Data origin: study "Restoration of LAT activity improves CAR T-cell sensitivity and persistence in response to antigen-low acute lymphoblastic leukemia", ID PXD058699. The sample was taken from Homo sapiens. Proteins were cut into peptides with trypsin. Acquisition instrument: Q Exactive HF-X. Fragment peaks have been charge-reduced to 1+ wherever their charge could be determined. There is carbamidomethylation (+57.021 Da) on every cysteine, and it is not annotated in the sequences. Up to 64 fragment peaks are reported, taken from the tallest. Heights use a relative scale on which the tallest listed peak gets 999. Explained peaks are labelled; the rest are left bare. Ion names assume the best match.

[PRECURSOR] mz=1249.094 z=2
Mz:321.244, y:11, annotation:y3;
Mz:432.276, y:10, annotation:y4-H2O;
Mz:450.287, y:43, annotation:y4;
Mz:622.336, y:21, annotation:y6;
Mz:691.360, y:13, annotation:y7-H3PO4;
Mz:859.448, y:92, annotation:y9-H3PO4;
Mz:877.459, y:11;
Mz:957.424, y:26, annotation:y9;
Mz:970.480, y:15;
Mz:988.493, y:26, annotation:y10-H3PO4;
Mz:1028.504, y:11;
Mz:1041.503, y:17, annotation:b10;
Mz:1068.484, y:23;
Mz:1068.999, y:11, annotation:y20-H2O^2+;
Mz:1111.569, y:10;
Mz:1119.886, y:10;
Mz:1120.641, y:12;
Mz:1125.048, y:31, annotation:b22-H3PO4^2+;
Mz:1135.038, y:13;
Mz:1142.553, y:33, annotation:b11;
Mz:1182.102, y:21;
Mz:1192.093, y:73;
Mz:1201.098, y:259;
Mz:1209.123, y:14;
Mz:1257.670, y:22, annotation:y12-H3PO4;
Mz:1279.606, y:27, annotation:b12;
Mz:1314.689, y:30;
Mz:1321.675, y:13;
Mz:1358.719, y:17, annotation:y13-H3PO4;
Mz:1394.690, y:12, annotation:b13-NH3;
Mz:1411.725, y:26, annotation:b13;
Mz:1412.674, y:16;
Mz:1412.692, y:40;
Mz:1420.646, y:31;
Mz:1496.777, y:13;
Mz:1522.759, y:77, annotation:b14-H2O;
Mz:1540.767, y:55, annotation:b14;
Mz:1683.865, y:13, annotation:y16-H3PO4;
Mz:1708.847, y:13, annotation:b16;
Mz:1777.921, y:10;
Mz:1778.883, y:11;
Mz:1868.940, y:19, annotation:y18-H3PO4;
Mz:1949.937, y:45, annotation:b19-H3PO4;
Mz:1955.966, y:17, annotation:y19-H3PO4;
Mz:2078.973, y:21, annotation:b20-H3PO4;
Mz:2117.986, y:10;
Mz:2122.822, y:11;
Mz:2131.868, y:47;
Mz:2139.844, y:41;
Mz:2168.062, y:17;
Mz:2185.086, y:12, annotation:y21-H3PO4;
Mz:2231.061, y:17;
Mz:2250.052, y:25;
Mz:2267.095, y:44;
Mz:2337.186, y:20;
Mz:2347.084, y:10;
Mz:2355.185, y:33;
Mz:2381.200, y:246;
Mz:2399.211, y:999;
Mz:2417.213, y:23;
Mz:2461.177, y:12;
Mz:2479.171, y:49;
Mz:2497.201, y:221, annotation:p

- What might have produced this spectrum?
  LTQTSGQSTHTHK(+4.03)EPAS(+79.97)GDEGIK(+4.03)
How sure: secure

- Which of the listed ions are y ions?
  y3, y4, y6 and y9.